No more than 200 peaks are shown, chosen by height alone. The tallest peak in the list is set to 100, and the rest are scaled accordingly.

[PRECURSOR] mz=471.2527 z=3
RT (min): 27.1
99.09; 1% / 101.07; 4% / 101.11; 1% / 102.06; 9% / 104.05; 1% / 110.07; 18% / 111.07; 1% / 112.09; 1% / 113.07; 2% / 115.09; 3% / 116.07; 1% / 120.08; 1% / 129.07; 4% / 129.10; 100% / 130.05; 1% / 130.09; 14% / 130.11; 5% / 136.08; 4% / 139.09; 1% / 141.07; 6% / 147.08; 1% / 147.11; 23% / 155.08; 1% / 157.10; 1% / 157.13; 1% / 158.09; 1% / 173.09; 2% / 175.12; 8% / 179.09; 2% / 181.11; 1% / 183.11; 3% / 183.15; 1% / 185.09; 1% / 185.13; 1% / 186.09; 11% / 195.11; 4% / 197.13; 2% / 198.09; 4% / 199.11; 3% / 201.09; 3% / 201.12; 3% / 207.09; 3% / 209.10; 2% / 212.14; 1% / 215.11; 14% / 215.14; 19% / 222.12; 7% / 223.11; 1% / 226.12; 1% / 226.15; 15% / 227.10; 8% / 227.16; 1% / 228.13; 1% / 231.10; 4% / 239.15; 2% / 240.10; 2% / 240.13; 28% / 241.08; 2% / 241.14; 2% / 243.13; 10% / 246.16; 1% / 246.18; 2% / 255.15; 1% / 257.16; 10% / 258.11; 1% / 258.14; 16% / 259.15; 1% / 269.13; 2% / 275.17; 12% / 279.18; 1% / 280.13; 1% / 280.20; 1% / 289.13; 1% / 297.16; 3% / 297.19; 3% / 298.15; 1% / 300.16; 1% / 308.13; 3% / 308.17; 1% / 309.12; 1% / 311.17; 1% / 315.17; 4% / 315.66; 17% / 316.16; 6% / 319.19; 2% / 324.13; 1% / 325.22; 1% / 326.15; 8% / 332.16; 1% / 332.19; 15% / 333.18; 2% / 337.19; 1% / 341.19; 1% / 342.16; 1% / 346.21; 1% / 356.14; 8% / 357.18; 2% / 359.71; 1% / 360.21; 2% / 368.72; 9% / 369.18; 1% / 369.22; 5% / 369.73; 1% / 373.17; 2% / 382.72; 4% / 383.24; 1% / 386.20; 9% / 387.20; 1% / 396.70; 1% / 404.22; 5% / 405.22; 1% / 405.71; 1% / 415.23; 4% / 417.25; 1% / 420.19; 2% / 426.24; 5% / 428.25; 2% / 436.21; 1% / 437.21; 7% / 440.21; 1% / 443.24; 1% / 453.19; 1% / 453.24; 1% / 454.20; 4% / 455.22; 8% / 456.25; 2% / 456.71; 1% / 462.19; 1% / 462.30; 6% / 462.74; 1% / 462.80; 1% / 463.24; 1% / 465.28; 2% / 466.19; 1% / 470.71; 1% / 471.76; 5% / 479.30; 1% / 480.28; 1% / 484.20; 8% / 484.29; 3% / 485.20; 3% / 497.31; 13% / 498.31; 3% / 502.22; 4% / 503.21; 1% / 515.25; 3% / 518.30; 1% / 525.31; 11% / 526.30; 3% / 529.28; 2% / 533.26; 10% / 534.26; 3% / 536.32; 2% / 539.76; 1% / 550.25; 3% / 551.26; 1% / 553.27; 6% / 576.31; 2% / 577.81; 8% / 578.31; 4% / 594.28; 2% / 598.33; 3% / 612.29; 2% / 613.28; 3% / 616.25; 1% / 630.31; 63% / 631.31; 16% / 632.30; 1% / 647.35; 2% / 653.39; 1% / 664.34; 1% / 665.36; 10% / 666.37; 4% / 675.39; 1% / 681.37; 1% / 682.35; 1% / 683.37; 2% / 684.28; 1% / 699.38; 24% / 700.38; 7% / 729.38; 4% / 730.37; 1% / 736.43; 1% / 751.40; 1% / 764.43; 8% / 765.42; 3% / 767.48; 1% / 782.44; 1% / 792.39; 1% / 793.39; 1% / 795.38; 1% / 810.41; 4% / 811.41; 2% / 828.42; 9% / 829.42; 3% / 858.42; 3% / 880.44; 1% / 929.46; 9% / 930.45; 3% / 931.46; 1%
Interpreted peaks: y1 (147.11); y2 (275.17); y3 (404.22); y4 (533.26); y5 (630.31); y5++ (315.66); y6 (729.38); y7 (858.42); y8 (929.46); y9++ (529.28); y10++ (577.81); b2 (258.14); b6 (683.37); b7 (782.44); y1-H2O (129.10); y1-NH3 (130.09); y2-H2O (257.16); y3-H2O (386.20); y4-H2O (515.25); y5-H2O (612.29); y5-NH3 (613.28); b2-H2O (240.13); b3-H2O (337.19); b4-H2O (465.28); b5-H2O (536.32); b6-H2O (665.36); b6-H2O++ (333.18); b7-H2O (764.43); b7-NH3 (765.42); b7-H2O++ (382.72); a1 (102.06); int. PKA (297.19); int. AEV (300.16); int. PEE (356.14); int. PKAE (426.24); int. KAEV (428.25); int. PEEQ (484.20); int. PKAEV (525.31); imm Q (101.07); imm K (101.11); y1-H2O isotope (130.11); b2-H2O isotope (241.14); b2 isotope (259.15); y5++ isotope (316.16); y3 isotope (405.22); y4 isotope (534.26); y10++ isotope (578.31); y5 isotope (631.31); b6-H2O isotope (666.37)
Candidates: {"EKPKAEVPEEQK": "almost certain, 99%"}
PTMs: none; Monoisotopic mass: 1410.7355 Da; Precursor mass error: +0.6 ppm; Explained intensity: 52%; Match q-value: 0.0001; From protein: [F-actin]-monooxygenase MICAL3 (Mical3, Q8CJ19); Location: 1201-1212; Species: Mus musculus

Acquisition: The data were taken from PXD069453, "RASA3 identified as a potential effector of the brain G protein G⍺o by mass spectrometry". Species of origin: Mus musculus. Conditions of this sample: material: whole brain lysate immunoprecipitate; treatment: control IgG IP; extract: gel plug in-gel tryptic digest. For digestion, trypsin was used. MS/MS acquired on Q Exactive Plus.